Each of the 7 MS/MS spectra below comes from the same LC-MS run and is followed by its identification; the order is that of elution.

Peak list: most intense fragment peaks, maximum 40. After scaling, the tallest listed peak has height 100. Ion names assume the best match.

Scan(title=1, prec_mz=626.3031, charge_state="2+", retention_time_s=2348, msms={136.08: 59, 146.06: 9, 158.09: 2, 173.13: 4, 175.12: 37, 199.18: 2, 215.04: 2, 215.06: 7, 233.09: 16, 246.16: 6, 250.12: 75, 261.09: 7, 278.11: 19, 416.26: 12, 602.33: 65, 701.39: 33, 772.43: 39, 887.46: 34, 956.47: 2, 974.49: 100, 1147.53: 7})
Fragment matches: Imm-Y at 136.08, y1-NH3 at 158.09, y1 at 175.12, a2 at 250.12, b2-NH3 at 261.09, b2 at 278.11, y3 at 416.26, y5 at 602.33, y6 at 701.39, y7 at 772.43, y8 at 887.46, y9-H2O at 956.47, y9 at 974.49
Putative peptide: NYSDAVGEIQR
P(correct): 0.99
Runners-up: none close
Error: +2.0 ppm
Intensity explained: 90%

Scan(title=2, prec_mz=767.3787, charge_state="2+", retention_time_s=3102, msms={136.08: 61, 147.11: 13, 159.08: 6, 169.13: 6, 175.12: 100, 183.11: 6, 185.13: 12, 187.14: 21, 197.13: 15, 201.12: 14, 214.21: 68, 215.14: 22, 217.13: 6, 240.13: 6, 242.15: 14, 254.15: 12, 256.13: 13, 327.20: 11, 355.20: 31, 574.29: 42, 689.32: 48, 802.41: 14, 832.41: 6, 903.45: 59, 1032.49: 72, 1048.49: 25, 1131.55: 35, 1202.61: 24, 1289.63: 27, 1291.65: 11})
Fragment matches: internal SA at 159.08, y1 at 175.12, internal TL-CO at 187.14, internal TL-H2O at 197.13, internal TL at 215.14, a2 at 217.13, internal PSA at 256.13, internal PSAV at 355.20, y5 at 574.29, y6 at 689.32, y7 at 802.41, y8 at 903.45, y9 at 1032.49, y10 at 1131.55, y11 at 1202.61, y12 at 1289.63
Putative peptide: FPSAVETLDEQAAR
P(correct): 0.99
Runners-up: none close
Error: -2.8 ppm
Intensity explained: 67%

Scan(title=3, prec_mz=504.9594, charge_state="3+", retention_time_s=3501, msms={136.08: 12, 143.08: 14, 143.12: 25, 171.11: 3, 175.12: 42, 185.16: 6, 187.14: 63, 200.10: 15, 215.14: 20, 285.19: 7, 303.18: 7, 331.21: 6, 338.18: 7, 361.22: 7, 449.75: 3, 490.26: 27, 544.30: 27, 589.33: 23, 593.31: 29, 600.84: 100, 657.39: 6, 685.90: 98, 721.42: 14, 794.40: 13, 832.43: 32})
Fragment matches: b2 at 143.08, internal GI-CO at 143.12, internal GI at 171.11, y1 at 175.12, b3 at 200.10, y3 at 331.21, y10^2 at 544.30, y11^2 at 600.84, y12^2 at 657.39, y13^2 at 685.90, y14^2 at 721.42, y8 at 832.43
Putative peptide: AAGILVRPFAGEGVR
P(correct): 0.99
Runners-up: none close
Error: -0.6 ppm
Intensity explained: 63%

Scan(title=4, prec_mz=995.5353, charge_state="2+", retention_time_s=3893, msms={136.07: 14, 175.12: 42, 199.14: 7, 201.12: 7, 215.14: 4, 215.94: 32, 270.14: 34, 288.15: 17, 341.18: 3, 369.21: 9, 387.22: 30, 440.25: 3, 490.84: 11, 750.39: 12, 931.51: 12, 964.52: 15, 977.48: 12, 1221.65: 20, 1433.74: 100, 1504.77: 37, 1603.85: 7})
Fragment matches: Imm-Y at 136.07, y1 at 175.12, internal VV at 199.14, internal TV at 201.12, internal TL at 215.14, b3-H2O at 270.14, b3 at 288.15, b4-H2O at 369.21, b4 at 387.22, y6 at 750.39, y8 at 964.52, y11 at 1221.65, y13 at 1433.74, y14 at 1504.77, y15 at 1603.85
Putative peptide: STVVVAPDGTVTLAQYNVR
P(correct): 0.90
Runners-up: none close
Error: +1.5 ppm
Intensity explained: 83%

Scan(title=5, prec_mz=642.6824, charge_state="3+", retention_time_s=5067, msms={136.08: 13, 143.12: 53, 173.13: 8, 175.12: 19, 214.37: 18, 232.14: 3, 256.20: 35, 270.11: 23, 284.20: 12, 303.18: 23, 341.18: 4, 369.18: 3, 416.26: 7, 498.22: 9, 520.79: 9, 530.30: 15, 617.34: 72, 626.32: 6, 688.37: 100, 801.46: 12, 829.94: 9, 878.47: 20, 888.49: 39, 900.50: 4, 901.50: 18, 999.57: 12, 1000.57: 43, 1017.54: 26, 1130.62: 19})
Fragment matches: a2 at 143.12, y1 at 175.12, y2 at 232.14, internal PGD at 270.11, y3 at 303.18, internal PGDV at 369.18, y4 at 416.26, internal PGDVE at 498.22, y5 at 530.30, y6 at 617.34, internal PGDVEK at 626.32, y7 at 688.37, y8 at 801.46, y16^2 at 829.94, y17^2 at 878.47, y9 at 888.49, y10 at 1017.54, y11 at 1130.62
Putative peptide: GLPGDVEKLESIASNIAGR
P(correct): 0.99
Runners-up: none close
Error: +1.8 ppm
Intensity explained: 72%

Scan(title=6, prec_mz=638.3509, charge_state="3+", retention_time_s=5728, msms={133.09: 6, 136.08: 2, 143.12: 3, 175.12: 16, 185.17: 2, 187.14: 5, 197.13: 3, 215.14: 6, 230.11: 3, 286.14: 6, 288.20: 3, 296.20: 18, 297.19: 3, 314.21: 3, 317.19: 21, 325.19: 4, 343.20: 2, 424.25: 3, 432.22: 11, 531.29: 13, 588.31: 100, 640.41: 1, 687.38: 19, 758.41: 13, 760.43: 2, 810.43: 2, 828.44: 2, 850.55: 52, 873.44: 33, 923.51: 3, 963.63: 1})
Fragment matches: y1 at 175.12, internal TI-CO at 187.14, internal TI-H2O at 197.13, internal TI at 215.14, b3 at 230.11, internal LGD at 286.14, internal TIV-H2O at 296.20, internal TIV at 314.21, y3 at 317.19, b4-H2O at 325.19, b4 at 343.20, b5-H2O at 424.25, y4 at 432.22, y5 at 531.29, y6 at 588.31, y7 at 687.38, y8 at 758.41, b9-H2O at 810.43, b9 at 828.44, y9 at 873.44, b10-H2O at 923.51
Putative peptide: AGTIVTLGDLVDAVGVDAAR
P(correct): 0.99
Runners-up: none close
Error: +2.3 ppm
Intensity explained: 79%

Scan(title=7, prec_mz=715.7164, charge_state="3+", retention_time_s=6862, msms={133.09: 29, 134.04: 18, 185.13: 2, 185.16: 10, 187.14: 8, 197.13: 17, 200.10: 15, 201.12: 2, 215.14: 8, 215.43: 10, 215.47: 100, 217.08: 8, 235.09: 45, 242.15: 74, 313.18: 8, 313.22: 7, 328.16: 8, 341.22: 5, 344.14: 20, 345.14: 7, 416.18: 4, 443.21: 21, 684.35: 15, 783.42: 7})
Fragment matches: y1 at 134.04, internal AL at 185.13, internal TI-CO at 187.14, internal TI-H2O at 197.13, internal QA at 200.10, internal TI at 215.14, y2-H2O at 217.08, y2 at 235.09, b3 at 242.15, internal AIQ at 313.18, a4 at 313.22, internal QAQ at 328.16, b4 at 341.22, internal DDI at 344.14, y3-H2O at 345.14, y4-H2O at 416.18, internal LVDD at 443.21, b7 at 684.35, b8 at 783.42
Putative peptide: GALVDDIVSTITITAIQAQTD
P(correct): 0.90
Runners-up: none close
Error: +2.9 ppm
Intensity explained: 66%

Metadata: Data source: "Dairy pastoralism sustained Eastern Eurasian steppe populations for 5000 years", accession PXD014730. Ancient dental calculus from individuals at archaeological sites in the Eastern Eurasian steppe was analysed by shotgun proteomics to detect dietary milk proteins. The aim was to date the onset of ruminant and horse dairying across about 5000 years. The sample: organism: Homo sapiens (ancient); material: dental calculus; extract: demineralized, SP3 protein extraction. Enzymatic digestion was performed using trypsin. Instrument for these spectra: Q Exactive.